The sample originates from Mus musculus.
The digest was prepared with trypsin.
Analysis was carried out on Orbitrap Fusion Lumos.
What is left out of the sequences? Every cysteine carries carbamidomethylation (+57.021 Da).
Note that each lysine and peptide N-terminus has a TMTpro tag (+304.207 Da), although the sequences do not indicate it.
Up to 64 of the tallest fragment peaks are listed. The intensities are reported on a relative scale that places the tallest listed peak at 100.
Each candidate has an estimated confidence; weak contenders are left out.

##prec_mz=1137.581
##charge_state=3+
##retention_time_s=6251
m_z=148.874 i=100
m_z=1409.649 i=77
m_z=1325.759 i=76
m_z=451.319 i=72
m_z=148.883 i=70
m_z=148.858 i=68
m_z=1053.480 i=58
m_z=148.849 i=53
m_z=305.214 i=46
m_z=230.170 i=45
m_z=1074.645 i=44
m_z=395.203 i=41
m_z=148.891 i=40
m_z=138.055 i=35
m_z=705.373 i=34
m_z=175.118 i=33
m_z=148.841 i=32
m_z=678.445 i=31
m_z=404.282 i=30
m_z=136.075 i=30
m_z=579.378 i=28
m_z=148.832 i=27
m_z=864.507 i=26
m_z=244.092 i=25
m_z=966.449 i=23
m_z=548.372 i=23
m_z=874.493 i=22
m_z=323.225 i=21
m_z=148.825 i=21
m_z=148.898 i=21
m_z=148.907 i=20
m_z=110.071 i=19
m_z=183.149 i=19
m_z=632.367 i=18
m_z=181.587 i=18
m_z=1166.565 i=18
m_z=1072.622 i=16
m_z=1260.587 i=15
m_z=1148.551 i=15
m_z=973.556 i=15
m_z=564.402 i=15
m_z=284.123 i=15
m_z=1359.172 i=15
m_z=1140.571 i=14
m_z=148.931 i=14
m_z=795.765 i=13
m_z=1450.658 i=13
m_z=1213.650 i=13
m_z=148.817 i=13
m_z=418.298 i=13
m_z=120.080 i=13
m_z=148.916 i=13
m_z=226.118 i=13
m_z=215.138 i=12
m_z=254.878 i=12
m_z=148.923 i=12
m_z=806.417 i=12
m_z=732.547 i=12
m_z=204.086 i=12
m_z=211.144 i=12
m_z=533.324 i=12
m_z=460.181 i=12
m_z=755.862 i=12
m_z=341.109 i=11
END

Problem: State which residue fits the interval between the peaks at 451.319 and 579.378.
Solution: It works out to 128.059, which fits glutamine (Q) (residue mass 128.059).

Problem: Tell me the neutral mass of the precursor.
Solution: In daltons, 3409.721, from (m/z − 1.00728) × 3.

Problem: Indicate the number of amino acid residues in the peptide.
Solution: The peptide has 26 residues.

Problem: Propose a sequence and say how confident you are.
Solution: VEGDTCSLNEFSITGSTYAPIGEVQK
Estimated confidence: almost certain, 99%

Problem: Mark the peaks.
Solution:
451.319  y1
579.378  y2
678.445  y3
864.507  y5
1074.645  y7
404.282  b1
533.324  b2
705.373  b4
806.417  b5
966.449  b6
1053.480  b7
1166.565  b8
1409.649  b10
1148.551  b8-H2O
120.080  imm(F)
136.075  imm(Y)
305.214  tag ion

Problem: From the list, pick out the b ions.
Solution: b1, b2, b4, b5, b6, b7, b8 and b10.

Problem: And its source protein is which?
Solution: Sarcoplasmic/endoplasmic reticulum calcium ATPase 2 (Atp2a2, O55143), residues 372 to 397.

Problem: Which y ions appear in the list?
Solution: y1, y2, y3, y5 and y7.

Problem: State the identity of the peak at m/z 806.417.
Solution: m/z 806.417 = b5; the first 5 residues (VEGDT), charge 1+.